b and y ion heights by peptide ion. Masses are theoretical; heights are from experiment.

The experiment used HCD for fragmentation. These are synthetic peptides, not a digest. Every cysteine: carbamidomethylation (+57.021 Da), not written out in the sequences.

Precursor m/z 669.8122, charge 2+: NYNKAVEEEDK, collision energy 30
1. x = 147.113 i = 140 annotation = y1
2. x = 262.140 i = 250 annotation = y2
3. x = 278.114 i = 190 annotation = b2
4. x = 391.182 i = 140 annotation = y3
5. x = 474.238 i = 80 annotation = y8^2
6. x = 531.259 i = 270 annotation = y9^2
7. x = 591.289 i = 110 annotation = b5
8. x = 612.791 i = 320 annotation = y10^2
9. x = 649.268 i = 450 annotation = y5
10. x = 690.357 i = 100 annotation = b6
11. x = 748.336 i = 549 annotation = y6
12. x = 819.373 i = 999 annotation = y7
13. x = 948.442 i = 70 annotation = b8
14. x = 1061.511 i = 420 annotation = y9

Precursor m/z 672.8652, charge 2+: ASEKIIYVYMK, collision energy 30
1. x = 147.113 i = 470 annotation = y1
2. x = 159.076 i = 90 annotation = b2
3. x = 278.153 i = 549 annotation = y2
4. x = 288.119 i = 50 annotation = b3
5. x = 403.226 i = 20 annotation = b7^2
6. x = 416.214 i = 200 annotation = b4
7. x = 441.217 i = 529 annotation = y3
8. x = 452.761 i = 30 annotation = b8^2
9. x = 529.298 i = 649 annotation = b5
10. x = 540.285 i = 250 annotation = y4
11. x = 593.831 i = 50 annotation = y9^2
12. x = 637.347 i = 270 annotation = y10^2
13. x = 642.382 i = 220 annotation = b6
14. x = 703.348 i = 480 annotation = y5
15. x = 805.445 i = 260 annotation = b7
16. x = 816.432 i = 999 annotation = y6
17. x = 904.514 i = 430 annotation = b8
18. x = 929.516 i = 839 annotation = y7
19. x = 1057.611 i = 250 annotation = y8
20. x = 1067.577 i = 260 annotation = b9
21. x = 1186.654 i = 80 annotation = y9
22. x = 1198.618 i = 50 annotation = b10

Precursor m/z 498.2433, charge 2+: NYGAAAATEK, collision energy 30
1. x = 147.113 i = 170 annotation = y1
2. x = 276.155 i = 40 annotation = y2
3. x = 278.114 i = 180 annotation = b2
4. x = 335.135 i = 170 annotation = b3
5. x = 377.203 i = 120 annotation = y3
6. x = 441.222 i = 50 annotation = y9^2
7. x = 448.240 i = 130 annotation = y4
8. x = 519.277 i = 210 annotation = y5
9. x = 590.314 i = 320 annotation = y6
10. x = 661.352 i = 260 annotation = y7
11. x = 718.373 i = 999 annotation = y8
12. x = 881.436 i = 50 annotation = y9

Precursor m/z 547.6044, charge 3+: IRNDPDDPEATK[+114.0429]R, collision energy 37
1. x = 175.119 i = 200 annotation = y1
2. x = 250.135 i = 70 annotation = b4^2
3. x = 270.192 i = 50 annotation = b2
4. x = 295.174 i = 10 annotation = y4^2
5. x = 298.661 i = 30 annotation = b5^2
6. x = 356.175 i = 50 annotation = b6^2
7. x = 384.235 i = 50 annotation = b3
8. x = 408.222 i = 290 annotation = y6^2
9. x = 413.688 i = 70 annotation = b7^2
10. x = 417.257 i = 110 annotation = y2
11. x = 462.215 i = 20 annotation = b8^2
12. x = 499.262 i = 999 annotation = b4
13. x = 518.305 i = 310 annotation = y3
14. x = 589.342 i = 889 annotation = y4
15. x = 596.315 i = 40 annotation = b5
16. x = 711.342 i = 360 annotation = b6
17. x = 718.384 i = 559 annotation = y5
18. x = 764.361 i = 20 annotation = y12^2
19. x = 815.437 i = 380 annotation = y6
20. x = 826.369 i = 819 annotation = b7
21. x = 930.464 i = 30 annotation = y7
22. x = 1052.464 i = 20 annotation = b9

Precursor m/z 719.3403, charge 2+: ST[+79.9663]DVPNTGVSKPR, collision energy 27
1. x = 269.053 i = 20 annotation = b2
2. x = 272.172 i = 80 annotation = y2
3. x = 384.080 i = 80 annotation = b3
4. x = 400.267 i = 20 annotation = y3
5. x = 478.270 i = 529 annotation = y9^2
6. x = 483.149 i = 120 annotation = b4
7. x = 487.299 i = 60 annotation = y4
8. x = 527.804 i = 220 annotation = y10^2
9. x = 585.317 i = 90 annotation = y11^2
10. x = 586.367 i = 20 annotation = y5
11. x = 643.389 i = 70 annotation = y6
12. x = 744.436 i = 50 annotation = y7
13. x = 795.292 i = 10 annotation = b7
14. x = 858.479 i = 30 annotation = y8
15. x = 955.532 i = 999 annotation = y9
16. x = 1054.600 i = 30 annotation = y10
17. x = 1169.627 i = 10 annotation = y11

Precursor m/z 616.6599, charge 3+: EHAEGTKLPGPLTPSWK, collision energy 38
1. x = 147.113 i = 160 annotation = y1
2. x = 267.109 i = 679 annotation = b2
3. x = 333.192 i = 200 annotation = y2
4. x = 338.146 i = 340 annotation = b3
5. x = 414.734 i = 150 annotation = y7^2
6. x = 420.224 i = 110 annotation = y3
7. x = 467.188 i = 120 annotation = b4
8. x = 491.771 i = 110 annotation = y9^2
9. x = 517.277 i = 999 annotation = y4
10. x = 524.210 i = 60 annotation = b5
11. x = 618.325 i = 250 annotation = y5
12. x = 625.258 i = 120 annotation = b6
13. x = 731.409 i = 80 annotation = y6
14. x = 753.353 i = 60 annotation = b7
15. x = 791.435 i = 10 annotation = y15^2
16. x = 828.461 i = 220 annotation = y7
17. x = 866.437 i = 40 annotation = b8
18. x = 885.483 i = 310 annotation = y8
19. x = 982.536 i = 450 annotation = y9
20. x = 1095.620 i = 10 annotation = y10

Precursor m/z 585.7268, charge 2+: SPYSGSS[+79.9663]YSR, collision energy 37
1. x = 175.119 i = 789 annotation = y1
2. x = 185.092 i = 999 annotation = b2
3. x = 262.151 i = 200 annotation = y2
4. x = 348.155 i = 290 annotation = b3
5. x = 425.214 i = 270 annotation = y3
6. x = 736.266 i = 190 annotation = y6
7. x = 823.298 i = 290 annotation = y7
8. x = 986.362 i = 210 annotation = y8

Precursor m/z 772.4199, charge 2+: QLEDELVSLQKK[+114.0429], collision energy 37
1. x = 242.150 i = 280 annotation = b2
2. x = 261.156 i = 80 annotation = y1
3. x = 371.193 i = 240 annotation = b3
4. x = 389.251 i = 999 annotation = y2
5. x = 517.309 i = 400 annotation = y3
6. x = 630.393 i = 200 annotation = y4
7. x = 717.425 i = 949 annotation = y5
8. x = 816.494 i = 599 annotation = y6
9. x = 929.578 i = 340 annotation = y7
10. x = 1058.620 i = 100 annotation = y8
11. x = 1173.647 i = 160 annotation = y9
12. x = 1302.690 i = 180 annotation = y10

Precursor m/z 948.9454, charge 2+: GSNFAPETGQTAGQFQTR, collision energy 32
1. x = 145.061 i = 20 annotation = b2
2. x = 175.119 i = 40 annotation = y1
3. x = 259.104 i = 160 annotation = b3
4. x = 276.167 i = 50 annotation = y2
5. x = 404.225 i = 30 annotation = y3
6. x = 406.172 i = 120 annotation = b4
7. x = 477.209 i = 120 annotation = b5
8. x = 551.294 i = 80 annotation = y4
9. x = 679.352 i = 30 annotation = y5
10. x = 710.844 i = 270 annotation = y13^2
11. x = 736.374 i = 180 annotation = y6
12. x = 746.363 i = 30 annotation = y14^2
13. x = 807.411 i = 140 annotation = y7
14. x = 908.458 i = 170 annotation = y8
15. x = 1036.517 i = 60 annotation = y9
16. x = 1093.538 i = 210 annotation = y10
17. x = 1194.586 i = 210 annotation = y11
18. x = 1323.629 i = 60 annotation = y12
19. x = 1420.682 i = 999 annotation = y13
20. x = 1491.719 i = 110 annotation = y14

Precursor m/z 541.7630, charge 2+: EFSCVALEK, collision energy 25
1. x = 147.113 i = 230 annotation = y1
2. x = 276.155 i = 320 annotation = y2
3. x = 277.118 i = 170 annotation = b2
4. x = 360.191 i = 160 annotation = y6^2
5. x = 364.150 i = 10 annotation = b3
6. x = 389.239 i = 360 annotation = y3
7. x = 403.707 i = 559 annotation = y7^2
8. x = 460.277 i = 999 annotation = y4
9. x = 477.242 i = 90 annotation = y8^2
10. x = 559.345 i = 609 annotation = y5
11. x = 719.376 i = 380 annotation = y6
12. x = 806.408 i = 989 annotation = y7
13. x = 953.476 i = 30 annotation = y8

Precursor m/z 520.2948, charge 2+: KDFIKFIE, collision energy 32
1. x = 148.060 i = 775 annotation = y1
2. x = 244.129 i = 474 annotation = b2
3. x = 261.145 i = 650 annotation = y2
4. x = 390.226 i = 325 annotation = b6^2
5. x = 391.198 i = 275 annotation = b3
6. x = 408.213 i = 100 annotation = y3
7. x = 446.768 i = 425 annotation = b7^2
8. x = 504.282 i = 700 annotation = b4
9. x = 536.308 i = 999 annotation = y4
10. x = 632.377 i = 575 annotation = b5
11. x = 649.392 i = 425 annotation = y5
12. x = 779.445 i = 725 annotation = b6
13. x = 796.460 i = 350 annotation = y6
14. x = 892.529 i = 200 annotation = b7
15. x = 911.487 i = 450 annotation = y7